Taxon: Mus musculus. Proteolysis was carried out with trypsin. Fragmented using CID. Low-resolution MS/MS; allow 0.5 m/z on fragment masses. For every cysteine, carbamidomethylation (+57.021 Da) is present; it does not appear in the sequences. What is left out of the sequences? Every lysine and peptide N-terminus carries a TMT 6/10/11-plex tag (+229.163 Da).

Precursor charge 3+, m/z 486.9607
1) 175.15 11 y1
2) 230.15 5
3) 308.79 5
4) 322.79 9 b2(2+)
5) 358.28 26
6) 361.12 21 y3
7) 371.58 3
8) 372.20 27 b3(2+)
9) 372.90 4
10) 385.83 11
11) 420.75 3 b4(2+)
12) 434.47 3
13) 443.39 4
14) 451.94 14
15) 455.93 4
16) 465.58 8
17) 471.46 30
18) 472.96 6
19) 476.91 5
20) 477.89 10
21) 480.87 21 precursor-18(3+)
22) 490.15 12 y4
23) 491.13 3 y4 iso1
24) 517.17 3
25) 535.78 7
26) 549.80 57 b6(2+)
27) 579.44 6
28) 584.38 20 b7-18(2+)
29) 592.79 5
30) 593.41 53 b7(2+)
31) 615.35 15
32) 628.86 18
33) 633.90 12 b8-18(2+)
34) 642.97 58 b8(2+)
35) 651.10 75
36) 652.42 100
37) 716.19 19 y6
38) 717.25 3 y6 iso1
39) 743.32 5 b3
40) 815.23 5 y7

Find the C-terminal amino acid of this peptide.
Arginine, i.e. R.

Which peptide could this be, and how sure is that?
GKVPEESVR
Match confidence: 0.99
Also possible: n/a

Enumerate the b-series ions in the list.
b2, b3, b4, b6, b7 and b8.